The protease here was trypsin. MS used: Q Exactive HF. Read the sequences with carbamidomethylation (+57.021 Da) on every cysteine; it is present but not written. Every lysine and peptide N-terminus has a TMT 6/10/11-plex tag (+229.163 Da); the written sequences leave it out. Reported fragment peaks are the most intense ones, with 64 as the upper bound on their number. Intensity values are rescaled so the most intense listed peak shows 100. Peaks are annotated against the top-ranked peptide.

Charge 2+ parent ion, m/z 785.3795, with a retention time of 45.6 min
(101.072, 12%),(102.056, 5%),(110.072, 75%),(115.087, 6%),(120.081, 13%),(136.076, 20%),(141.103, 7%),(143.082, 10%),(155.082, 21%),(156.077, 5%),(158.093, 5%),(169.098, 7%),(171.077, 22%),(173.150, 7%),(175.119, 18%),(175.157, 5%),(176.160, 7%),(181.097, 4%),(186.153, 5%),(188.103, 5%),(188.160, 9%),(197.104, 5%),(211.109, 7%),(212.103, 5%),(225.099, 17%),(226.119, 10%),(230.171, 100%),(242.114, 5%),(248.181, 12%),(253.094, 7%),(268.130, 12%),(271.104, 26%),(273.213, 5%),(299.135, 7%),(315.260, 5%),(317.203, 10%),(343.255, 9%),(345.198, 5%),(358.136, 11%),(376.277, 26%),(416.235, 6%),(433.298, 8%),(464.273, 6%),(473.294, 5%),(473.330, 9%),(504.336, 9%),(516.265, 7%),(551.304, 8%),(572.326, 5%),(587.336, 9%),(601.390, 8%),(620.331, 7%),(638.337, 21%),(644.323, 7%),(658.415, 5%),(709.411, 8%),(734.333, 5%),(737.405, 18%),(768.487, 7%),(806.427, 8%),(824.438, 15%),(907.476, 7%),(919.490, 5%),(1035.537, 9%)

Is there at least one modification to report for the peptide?
Yes; oxidation on M7.

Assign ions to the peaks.
y2+ (271.104), y3+ (358.136), b1+ (317.203), b2+ (464.273), b3+ (551.304), b4+ (638.337), b5+ (737.405), b6+ (824.438), y2-H2O+ (253.094), b4-H2O+ (620.331), b6-H2O+ (806.427), b7-CH4SO+ (907.476), b8-CH4SO+ (1035.537), a5+ (709.411), immonium Q (101.072), immonium H (110.072), immonium F (120.081), cleaved tag (230.171)

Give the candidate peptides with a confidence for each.
SFSSVSM[+15.9949]QLSHD
Est. probability: 0.99